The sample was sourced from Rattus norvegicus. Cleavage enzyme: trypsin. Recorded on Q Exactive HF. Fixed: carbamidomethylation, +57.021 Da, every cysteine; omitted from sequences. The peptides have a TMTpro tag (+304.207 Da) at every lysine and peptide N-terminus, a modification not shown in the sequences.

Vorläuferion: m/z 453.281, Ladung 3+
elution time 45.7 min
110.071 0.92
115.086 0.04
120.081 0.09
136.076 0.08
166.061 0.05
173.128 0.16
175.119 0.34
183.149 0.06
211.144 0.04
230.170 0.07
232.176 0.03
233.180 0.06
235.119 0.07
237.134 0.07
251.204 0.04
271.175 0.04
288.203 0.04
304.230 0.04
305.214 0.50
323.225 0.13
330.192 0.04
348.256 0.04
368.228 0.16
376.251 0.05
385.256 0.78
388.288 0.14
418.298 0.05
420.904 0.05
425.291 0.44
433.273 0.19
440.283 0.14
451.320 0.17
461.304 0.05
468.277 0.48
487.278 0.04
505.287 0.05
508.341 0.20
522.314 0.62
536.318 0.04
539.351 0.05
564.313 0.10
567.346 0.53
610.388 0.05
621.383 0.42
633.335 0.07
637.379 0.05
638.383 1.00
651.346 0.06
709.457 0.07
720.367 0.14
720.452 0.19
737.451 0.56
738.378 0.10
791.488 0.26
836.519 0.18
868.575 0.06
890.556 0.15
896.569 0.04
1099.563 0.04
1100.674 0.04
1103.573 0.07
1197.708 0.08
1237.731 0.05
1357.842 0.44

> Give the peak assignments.
y1 +R (175.119) | y2 +L (288.203) | y3 +P (385.256) | y4 +H (522.314) | y5 +V (621.383) | y6 +V (720.452) | y7 +A (791.488) | y8 +V (890.556) | b1 +Y (468.277) | b2 +V (567.346) | b3 +A (638.383) | b4 +V (737.451) | b5 +V (836.519) | y2-NH3 (271.175) | y3-NH3 (368.228) | y4-NH3 (505.287) | a1 (440.283) | a2 (539.351) | a3 (610.388) | a4 (709.457) | int(PL-CO) (183.149) | int(PL) (211.144) | int(HP) (235.119) | int(VH) (237.134) | imm. H (110.071) | imm. Y (136.076) | intact tag (305.214)

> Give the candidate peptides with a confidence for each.
YVAVVHPLR, near certain

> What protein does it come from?
Somatostatin receptor type 4 (Sstr4, P30937), residues 141 to 149.

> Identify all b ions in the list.
b1, b2, b3, b4 and b5.